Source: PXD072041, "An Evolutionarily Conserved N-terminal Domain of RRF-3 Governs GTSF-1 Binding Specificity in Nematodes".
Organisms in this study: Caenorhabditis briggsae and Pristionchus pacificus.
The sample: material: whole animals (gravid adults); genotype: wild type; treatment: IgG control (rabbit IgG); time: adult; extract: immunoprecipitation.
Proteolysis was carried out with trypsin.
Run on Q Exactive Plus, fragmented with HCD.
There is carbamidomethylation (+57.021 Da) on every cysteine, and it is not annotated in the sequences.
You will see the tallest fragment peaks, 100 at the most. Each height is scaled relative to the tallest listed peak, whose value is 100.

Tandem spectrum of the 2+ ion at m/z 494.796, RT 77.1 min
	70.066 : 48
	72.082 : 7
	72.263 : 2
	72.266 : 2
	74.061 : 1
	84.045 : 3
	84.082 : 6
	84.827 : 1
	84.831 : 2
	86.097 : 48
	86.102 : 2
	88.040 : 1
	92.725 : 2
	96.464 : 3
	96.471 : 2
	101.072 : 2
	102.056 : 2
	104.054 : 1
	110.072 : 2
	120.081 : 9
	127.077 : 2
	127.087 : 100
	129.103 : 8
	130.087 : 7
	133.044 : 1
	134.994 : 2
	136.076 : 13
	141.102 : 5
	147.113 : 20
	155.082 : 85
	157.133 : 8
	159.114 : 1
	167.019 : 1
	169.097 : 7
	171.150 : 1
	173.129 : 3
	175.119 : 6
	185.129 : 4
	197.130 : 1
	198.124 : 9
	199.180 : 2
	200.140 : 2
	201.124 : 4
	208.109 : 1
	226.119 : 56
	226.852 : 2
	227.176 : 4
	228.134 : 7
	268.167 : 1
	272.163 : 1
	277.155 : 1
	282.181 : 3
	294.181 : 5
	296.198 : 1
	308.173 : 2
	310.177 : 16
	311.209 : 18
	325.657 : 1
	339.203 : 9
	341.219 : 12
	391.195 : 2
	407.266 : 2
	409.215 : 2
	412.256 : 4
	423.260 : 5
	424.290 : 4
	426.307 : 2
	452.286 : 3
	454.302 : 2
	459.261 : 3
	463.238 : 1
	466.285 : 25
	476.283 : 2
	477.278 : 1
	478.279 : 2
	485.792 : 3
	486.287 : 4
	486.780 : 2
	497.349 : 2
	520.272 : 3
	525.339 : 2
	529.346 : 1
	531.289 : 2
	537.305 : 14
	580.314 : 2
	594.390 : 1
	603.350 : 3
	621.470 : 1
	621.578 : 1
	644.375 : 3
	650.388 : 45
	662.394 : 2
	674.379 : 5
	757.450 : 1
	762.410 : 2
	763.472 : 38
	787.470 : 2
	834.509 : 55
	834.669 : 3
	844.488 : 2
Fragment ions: 147.113 (y1 +K), 310.177 (y2 +Y), 423.260 (y3 +L), 537.305 (y4 +N), 650.388 (y5 +L), 763.472 (y6 +L), 834.509 (y7 +A), 466.285 (y8^2 +P), 155.082 (b2 +GP), 226.119 (b3 +A), 339.203 (b4 +L), 452.286 (b5 +L), 129.103 (y1-H2O), 130.087 (y1-NH3), 520.272 (y4-NH3), 208.109 (b3-H2O), 662.394 (b7-NH3), 127.087 (a2), 198.124 (a3), 311.209 (a4), 424.290 (a5), 485.792 (precursor-H2O^2), 486.287 (precursor-NH3^2), 141.102 (int(PA-CO)), 157.133 (int(AL-CO)), 169.097 (int(PA)), 185.129 (int(AL)), 199.180 (int(LL-CO)), 200.140 (int(LN-CO)), 227.176 (int(LL)), 228.134 (int(LN)), 277.155 (int(LY)), 282.181 (int(PAL)), 341.219 (int(LLN)), 412.256 (int(ALLN)), 454.302 (int(LLNL)), 70.066 (Imm-P), 84.082 (Imm-K-NH3), 86.097 (Imm-L/I), 136.076 (Imm-Y)
Best candidate: GPALLNLYK (99%)
PTMs: none
Matched intensity: 84%
Cleavages seen: 8 of 8
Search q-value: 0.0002
Neutral mass: 987.577 Da
Order taken from the database: none